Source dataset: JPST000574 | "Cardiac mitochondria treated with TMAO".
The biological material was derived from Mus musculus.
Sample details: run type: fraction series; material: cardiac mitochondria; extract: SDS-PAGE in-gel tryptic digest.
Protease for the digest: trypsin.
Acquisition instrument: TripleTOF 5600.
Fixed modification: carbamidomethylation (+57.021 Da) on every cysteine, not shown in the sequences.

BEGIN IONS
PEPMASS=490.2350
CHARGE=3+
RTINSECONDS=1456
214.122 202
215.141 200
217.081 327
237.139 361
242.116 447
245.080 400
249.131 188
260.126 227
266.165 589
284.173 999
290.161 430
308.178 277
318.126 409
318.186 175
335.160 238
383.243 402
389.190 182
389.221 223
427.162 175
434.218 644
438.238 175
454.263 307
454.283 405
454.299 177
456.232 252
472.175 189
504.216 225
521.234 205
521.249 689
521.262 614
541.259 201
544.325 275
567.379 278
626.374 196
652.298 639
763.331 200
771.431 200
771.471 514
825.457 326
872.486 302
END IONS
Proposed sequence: TGTLTTNQMSVCR
Probability correct: 90%
Competing matches: none in contention
Modified residues: only the fixed ones | Theoretical neutral mass: 1467.6810 Da | Error: +1.5 ppm | Explained intensity: 29% | Bonds covered: 5 of 12 | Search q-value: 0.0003 | Precursor neutral mass: 1467.683 Da
Ions assigned: y4 (521.25), y3 (434.22), y5 (652.30), b3-H2O (242.12), y2-NH3 (318.13), b5-H2O (456.23), y2 (335.16), b3 (260.13), y4-NH3 (504.22), y6-NH3 (763.33)